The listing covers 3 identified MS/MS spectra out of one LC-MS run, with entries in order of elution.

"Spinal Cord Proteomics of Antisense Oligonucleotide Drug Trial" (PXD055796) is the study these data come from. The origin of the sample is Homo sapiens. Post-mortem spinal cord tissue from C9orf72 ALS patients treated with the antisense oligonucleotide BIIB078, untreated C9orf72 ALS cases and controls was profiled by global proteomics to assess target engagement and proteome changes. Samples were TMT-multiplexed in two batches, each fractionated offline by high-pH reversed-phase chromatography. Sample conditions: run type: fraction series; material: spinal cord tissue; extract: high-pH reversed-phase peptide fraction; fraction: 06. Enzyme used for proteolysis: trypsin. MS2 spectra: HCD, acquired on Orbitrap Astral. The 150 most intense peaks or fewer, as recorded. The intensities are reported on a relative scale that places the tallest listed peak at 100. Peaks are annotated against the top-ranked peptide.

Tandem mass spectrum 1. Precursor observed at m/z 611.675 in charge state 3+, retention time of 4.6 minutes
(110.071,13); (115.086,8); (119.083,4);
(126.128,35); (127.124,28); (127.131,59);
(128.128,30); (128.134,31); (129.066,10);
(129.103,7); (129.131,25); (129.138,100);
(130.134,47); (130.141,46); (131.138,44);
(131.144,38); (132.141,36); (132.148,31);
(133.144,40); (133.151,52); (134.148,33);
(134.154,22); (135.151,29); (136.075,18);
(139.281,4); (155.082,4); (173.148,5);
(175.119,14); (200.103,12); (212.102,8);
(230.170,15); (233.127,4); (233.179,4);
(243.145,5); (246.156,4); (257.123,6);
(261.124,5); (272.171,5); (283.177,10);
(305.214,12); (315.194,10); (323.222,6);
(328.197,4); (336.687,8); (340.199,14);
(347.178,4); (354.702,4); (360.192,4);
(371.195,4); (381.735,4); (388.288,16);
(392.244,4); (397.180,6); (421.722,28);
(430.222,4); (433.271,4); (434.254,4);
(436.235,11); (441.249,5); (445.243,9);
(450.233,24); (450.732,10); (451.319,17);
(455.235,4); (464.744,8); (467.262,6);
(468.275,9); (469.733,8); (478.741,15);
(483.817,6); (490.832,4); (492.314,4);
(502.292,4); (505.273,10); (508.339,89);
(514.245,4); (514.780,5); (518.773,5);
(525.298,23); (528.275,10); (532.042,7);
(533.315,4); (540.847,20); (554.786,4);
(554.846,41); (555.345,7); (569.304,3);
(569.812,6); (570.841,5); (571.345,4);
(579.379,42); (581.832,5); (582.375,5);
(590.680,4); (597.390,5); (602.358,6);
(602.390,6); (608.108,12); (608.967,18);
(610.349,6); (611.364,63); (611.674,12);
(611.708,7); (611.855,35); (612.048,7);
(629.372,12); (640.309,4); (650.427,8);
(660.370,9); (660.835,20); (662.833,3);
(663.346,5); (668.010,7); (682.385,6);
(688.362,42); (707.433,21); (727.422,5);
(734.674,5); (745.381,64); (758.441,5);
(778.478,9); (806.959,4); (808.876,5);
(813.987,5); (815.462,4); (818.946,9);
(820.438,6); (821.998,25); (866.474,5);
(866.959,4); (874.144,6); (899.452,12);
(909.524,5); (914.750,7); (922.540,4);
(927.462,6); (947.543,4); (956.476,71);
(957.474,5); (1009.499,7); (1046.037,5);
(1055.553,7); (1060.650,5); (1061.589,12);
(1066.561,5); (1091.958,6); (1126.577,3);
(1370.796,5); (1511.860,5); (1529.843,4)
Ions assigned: y1 +K[TMTpro] at 451.319; y2 +G at 508.339; y3 +A at 579.379; y4 +A at 650.427; y5 +G at 707.433; y6 +A at 778.478; b1 +[TMTpro]-Y at 468.275; b2 +G at 525.298; b3 +Y at 688.362; b4 +G at 745.381; b6 +PG at 899.452; b7 +G at 956.476; b8 +V at 1055.553; b9 +A at 1126.577; y2-NH3++ at 246.156; a3 at 660.370; precursor+++ at 611.674; AGA internal at 200.103; GPG internal at 212.102; GAAG internal at 257.123; imm Y at 136.075; cleaved tag at 305.214; reporter at 126.128; reporter at 127.124; reporter at 127.131; reporter at 128.128; reporter at 128.134; reporter at 129.131; reporter at 129.138; reporter at 130.134; reporter at 130.141; reporter at 131.138; reporter at 131.144; reporter at 132.141; reporter at 132.148; reporter at 133.144; reporter at 133.151; reporter at 134.148; reporter at 134.154; reporter at 135.151; b7 13C at 957.474
First choice: [TMTpro]-YGYGPGGVAGAAGK[TMTpro]
ID confidence: very strong

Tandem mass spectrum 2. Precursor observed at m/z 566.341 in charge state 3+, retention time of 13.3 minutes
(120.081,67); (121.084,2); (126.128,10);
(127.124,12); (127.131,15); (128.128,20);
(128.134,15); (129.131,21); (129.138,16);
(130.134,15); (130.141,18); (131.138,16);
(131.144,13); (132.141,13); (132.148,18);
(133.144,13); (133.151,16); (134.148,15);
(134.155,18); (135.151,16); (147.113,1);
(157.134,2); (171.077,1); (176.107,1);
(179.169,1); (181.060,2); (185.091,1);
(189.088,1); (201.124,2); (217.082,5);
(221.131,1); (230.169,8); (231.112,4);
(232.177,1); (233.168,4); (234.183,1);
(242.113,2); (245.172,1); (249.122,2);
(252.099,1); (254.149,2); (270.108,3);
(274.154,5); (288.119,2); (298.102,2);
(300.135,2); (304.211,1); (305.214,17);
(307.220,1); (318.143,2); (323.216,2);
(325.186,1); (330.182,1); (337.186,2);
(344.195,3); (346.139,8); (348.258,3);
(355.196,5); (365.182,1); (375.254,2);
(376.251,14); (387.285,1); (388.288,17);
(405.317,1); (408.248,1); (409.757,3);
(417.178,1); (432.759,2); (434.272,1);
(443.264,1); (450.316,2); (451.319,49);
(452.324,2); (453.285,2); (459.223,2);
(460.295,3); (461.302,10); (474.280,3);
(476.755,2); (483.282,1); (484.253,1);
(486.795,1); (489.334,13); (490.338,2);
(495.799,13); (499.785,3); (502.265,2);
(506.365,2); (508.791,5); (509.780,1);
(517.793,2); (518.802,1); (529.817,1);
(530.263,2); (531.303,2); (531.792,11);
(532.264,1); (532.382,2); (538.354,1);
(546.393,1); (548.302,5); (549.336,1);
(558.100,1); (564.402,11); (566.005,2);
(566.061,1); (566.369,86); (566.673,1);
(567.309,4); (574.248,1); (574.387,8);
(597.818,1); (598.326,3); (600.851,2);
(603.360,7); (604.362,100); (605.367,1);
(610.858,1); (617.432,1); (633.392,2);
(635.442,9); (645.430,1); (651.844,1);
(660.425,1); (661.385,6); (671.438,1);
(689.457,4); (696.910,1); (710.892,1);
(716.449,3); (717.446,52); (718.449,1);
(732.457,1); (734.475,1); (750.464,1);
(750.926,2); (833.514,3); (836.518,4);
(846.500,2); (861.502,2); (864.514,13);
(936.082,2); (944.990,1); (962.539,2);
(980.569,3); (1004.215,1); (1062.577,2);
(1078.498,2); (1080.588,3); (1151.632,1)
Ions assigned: y1 +K[TMTpro] at 451.319; y2 +I at 564.402; y3 +A at 635.442; y4 +D at 750.464; y6 +FT[Dehydrated] at 980.569; y9++ +IDL at 661.385; b1 +[TMTpro]-A at 376.251; b2 +I at 489.334; b3 +D at 604.362; b4 +L at 717.446; b5 +F at 864.514; b7 +T[Dehydrated]D at 1062.577; y2-H2O at 546.393; y3-H2O at 617.432; y4-H2O at 732.457; y5-H2O++ at 408.248; b5-H2O at 846.500; a1 at 348.258; a5 at 836.518; FT[Dehydrated] internal at 231.112; T[Dehydrated]DA-H2O internal at 252.099; T[Dehydrated]DA internal at 270.108; LFT[Dehydrated] internal at 344.195; FT[Dehydrated]D internal at 346.139; FT[Dehydrated]DA internal at 417.178; DLFT[Dehydrated] internal at 459.223; imm F at 120.081; cleaved tag at 305.214; reporter at 126.128; reporter at 127.124; reporter at 127.131; reporter at 128.128; reporter at 128.134; reporter at 129.131; reporter at 129.138; reporter at 130.134; reporter at 130.141; reporter at 131.138; reporter at 131.144; reporter at 132.141; reporter at 132.148; reporter at 133.144; reporter at 133.151; reporter at 134.148; reporter at 134.155; reporter at 135.151; imm F 13C at 121.084; y1 13C at 452.324; b2 13C at 490.338; b3 13C at 605.367; b4 13C at 718.449
First choice: [TMTpro]-AIDLFT[Dehydrated]DAIK[TMTpro]
ID confidence: strong

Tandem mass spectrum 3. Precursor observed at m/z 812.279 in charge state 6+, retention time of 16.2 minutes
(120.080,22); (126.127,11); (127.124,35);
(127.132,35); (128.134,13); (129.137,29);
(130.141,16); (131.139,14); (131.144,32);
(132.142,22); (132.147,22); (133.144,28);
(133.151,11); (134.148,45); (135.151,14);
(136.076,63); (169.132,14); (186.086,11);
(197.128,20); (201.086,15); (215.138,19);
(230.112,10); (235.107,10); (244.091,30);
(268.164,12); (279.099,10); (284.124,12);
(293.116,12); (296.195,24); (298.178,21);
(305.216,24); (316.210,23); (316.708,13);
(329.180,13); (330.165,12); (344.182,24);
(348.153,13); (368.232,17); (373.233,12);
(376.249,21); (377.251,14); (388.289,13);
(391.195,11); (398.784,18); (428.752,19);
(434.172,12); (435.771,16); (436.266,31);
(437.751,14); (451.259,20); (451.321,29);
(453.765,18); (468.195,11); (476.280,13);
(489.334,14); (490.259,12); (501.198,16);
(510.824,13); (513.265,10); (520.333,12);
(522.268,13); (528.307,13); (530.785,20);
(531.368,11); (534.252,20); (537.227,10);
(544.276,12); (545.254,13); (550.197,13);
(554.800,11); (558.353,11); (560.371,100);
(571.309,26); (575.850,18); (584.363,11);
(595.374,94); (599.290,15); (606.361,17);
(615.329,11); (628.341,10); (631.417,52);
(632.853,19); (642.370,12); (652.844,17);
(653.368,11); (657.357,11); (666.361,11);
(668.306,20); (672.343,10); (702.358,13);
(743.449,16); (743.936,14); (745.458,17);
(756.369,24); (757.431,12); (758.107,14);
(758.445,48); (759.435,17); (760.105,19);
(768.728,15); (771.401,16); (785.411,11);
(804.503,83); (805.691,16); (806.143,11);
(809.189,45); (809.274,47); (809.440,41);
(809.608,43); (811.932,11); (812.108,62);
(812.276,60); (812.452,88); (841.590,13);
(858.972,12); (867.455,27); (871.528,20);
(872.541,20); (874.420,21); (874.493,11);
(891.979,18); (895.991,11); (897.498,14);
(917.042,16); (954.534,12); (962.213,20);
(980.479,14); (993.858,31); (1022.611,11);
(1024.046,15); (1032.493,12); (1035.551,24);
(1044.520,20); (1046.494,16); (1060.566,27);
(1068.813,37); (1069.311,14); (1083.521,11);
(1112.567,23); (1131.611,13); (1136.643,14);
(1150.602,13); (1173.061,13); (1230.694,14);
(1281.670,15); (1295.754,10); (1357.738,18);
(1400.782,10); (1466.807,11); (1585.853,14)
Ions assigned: y1 +K[TMTpro] at 451.321; y3 +GS at 595.374; y4 +Y at 758.445; y10 at 1400.782; y11++ +K[TMTpro] at 917.042; b1 +[TMTpro]-A at 376.249; b2 +I at 489.334; b3 +A at 560.371; b4 +A at 631.417; b5 +N at 745.458; b6 +E at 874.493; b8 +AD at 1060.566; b9 +A at 1131.611; y2-H2O at 520.333; DAG internal at 244.091; PVV internal at 296.195; TLD internal at 330.165; PNNLK[TMTpro] internal at 871.528; imm F at 120.080; imm Y at 136.076; cleaved tag at 305.216; reporter at 126.127; reporter at 127.124; reporter at 127.132; reporter at 128.134; reporter at 129.137; reporter at 130.141; reporter at 131.139; reporter at 131.144; reporter at 132.142; reporter at 132.147; reporter at 133.144; reporter at 133.151; reporter at 134.148; reporter at 135.151
First choice: [TMTpro]-AIAANEADAVTLDAGLVYDAYLAPNNLK[TMTpro]PVVAEFYGSK[TMTpro] selected as M+2
ID confidence: strong